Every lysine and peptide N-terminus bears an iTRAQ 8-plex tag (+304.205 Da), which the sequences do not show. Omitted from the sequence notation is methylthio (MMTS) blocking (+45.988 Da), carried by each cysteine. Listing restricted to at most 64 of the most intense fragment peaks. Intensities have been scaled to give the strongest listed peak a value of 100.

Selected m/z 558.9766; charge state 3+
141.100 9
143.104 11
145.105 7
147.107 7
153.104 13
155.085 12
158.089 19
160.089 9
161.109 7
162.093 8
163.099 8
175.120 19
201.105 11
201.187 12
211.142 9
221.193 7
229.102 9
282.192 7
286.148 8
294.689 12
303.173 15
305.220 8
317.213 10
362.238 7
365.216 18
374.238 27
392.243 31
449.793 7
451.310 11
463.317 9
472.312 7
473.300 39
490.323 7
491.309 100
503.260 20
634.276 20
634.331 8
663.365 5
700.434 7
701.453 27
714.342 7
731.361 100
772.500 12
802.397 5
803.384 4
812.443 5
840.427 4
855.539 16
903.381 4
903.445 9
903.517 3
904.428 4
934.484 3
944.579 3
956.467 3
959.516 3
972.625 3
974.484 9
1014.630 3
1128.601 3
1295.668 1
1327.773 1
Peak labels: 175.12 y1+, 201.11 PM-CO internal, 229.10 PM internal, 286.15 y2-NH3+, 303.17 y2+, 392.24 b1+, 463.32 a2+, 473.30 b2-H2O+, 491.31 b2+, 503.26 y4+, 701.45 b4+, 714.34 y6-NH3+, 731.36 y6+, 772.50 b5+, 802.40 y7+, 855.54 b6-H2O+, 903.45 y8+, 944.58 b7+, 956.47 y9-H2O+, 974.48 y9+
Peptide candidates:
1. SVPLATAPMAEQR | confident, 99%
Elemental formula: C65[13C]7H123N20[15N]O22S
Calculated monoisotopic mass: 1673.9077 Da
Stretches of unproven order: P3-L4, P8-M9, A10-E11

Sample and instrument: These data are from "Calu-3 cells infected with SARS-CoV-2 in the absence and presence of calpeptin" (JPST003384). Sampled organism(s): Homo sapiens. The proteins were cleaved with trypsin. Mass spectrometer: TripleTOF 5600.